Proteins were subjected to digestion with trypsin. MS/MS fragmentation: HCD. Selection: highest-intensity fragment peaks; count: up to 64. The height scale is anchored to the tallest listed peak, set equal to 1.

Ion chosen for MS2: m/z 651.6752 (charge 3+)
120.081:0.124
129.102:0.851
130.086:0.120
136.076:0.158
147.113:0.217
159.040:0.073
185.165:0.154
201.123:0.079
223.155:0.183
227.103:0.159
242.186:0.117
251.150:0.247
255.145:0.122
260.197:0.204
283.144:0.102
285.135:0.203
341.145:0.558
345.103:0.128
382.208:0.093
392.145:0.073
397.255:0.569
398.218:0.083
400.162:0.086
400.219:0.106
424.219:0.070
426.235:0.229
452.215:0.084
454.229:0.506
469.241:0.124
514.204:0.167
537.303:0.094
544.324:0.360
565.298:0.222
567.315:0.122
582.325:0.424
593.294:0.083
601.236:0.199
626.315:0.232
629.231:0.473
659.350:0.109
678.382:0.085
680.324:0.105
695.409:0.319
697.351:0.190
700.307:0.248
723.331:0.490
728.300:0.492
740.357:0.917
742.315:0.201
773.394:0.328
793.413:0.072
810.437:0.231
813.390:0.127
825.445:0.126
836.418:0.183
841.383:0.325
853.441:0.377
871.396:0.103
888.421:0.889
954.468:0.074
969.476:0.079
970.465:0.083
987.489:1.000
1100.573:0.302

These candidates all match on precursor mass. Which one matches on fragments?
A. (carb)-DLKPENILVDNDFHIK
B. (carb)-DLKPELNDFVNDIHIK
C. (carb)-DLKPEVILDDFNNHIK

(carb)-DLKPENILVDNDFHIK, candidate A. b and y ions matched: 14 for A, 8 for B and 6 for C.

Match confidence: secure
Annotated peaks:
120.081 → imm F
129.102 → y1-H2O+
130.086 → y1-NH3+
147.113 → y1+
159.040 → b1+
223.155 → int HI-CO
227.103 → int PE
242.186 → y2-H2O+
251.150 → int HI
260.197 → y2+
285.135 → int FH
341.145 → int PEN
345.103 → int DND
382.208 → b3-H2O+
397.255 → y3+
398.218 → int FHI
400.162 → int DFH
400.219 → b3+
454.229 → int PENI
469.241 → int KPEN
514.204 → int NDFH
544.324 → y4+
567.315 → int PENIL
626.315 → b5+
659.350 → y5+
723.331 → b6-NH3+
740.357 → b6+
773.394 → y6+
825.445 → a7+
836.418 → b7-NH3+
853.441 → b7+
871.396 → y7-NH3+
888.421 → y7+
969.476 → y8-H2O+
970.465 → y8-NH3+
987.489 → y8+
1100.573 → y9+